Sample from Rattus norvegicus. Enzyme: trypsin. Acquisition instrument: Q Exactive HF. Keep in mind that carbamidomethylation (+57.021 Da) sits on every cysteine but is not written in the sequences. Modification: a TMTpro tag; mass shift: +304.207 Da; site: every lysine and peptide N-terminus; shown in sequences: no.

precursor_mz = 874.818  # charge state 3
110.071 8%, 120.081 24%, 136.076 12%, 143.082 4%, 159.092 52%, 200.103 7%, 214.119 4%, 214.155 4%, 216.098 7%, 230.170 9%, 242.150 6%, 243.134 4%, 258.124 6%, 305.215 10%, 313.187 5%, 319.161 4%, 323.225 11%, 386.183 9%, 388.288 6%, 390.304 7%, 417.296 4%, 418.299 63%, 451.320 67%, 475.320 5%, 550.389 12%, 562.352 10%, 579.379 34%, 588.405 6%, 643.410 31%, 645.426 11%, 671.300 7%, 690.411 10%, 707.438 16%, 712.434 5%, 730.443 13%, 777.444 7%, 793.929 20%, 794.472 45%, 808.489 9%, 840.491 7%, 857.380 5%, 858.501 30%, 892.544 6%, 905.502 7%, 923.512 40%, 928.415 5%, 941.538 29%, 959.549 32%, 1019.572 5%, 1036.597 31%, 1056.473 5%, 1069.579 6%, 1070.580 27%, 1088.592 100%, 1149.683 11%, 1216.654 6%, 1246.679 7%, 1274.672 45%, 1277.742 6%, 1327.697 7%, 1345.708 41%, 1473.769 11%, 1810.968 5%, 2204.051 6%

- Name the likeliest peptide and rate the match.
  - LPQSQTEWAQLLESQQK: confident, 99%

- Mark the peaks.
  159.092 [imm(W)] | 200.103 [int(AQ)] | 214.155 [int(QL-CO)] | 216.098 [int(QS)] | 242.150 [int(QL)] | 243.134 [int(LE)] | 258.124 [int(WA)] | 305.215 [tag ion] | 313.187 [int(AQL)] | 386.183 [int(WAQ)] | 390.304 [a1] | 418.299 [b1] | 451.320 [y1] | 562.352 [y2-NH3] | 579.379 [y2] | 643.410 [b3] | 671.300 [int(PQSQTE)] | 690.411 [y3-NH3] | 707.438 [y3] | 712.434 [b4-H2O] | 730.443 [b4] | 777.444 [y4-NH3] | 794.472 [y4] | 840.491 [b5-H2O] | 858.501 [b5] | 905.502 [y5-H2O] | 923.512 [y5] | 941.538 [b6-H2O] | 959.549 [b6] | 1019.572 [y6-NH3] | 1036.597 [y6] | 1070.580 [b7-H2O] | 1088.592 [b7] | 1149.683 [y7] | 1246.679 [a8] | 1274.672 [b8] | 1277.742 [y8] | 1327.697 [b9-H2O] | 1345.708 [b9] | 1473.769 [b10] | 1810.968 [b13-H2O]

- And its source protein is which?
  GRAM domain containing 1B (Gramd1b, A0ABK0LIC7), residues 815 to 831 (not unique: other genes encoding it, 1).

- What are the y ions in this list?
  y1, y2, y3, y4, y5, y6, y7 and y8.

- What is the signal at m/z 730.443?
  You are looking at b4 at m/z 730.443, which corresponds to the first 4 residues (LPQS), charge 1+.

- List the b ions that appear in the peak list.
  b1, b3, b4, b5, b6, b7, b8, b9 and b10.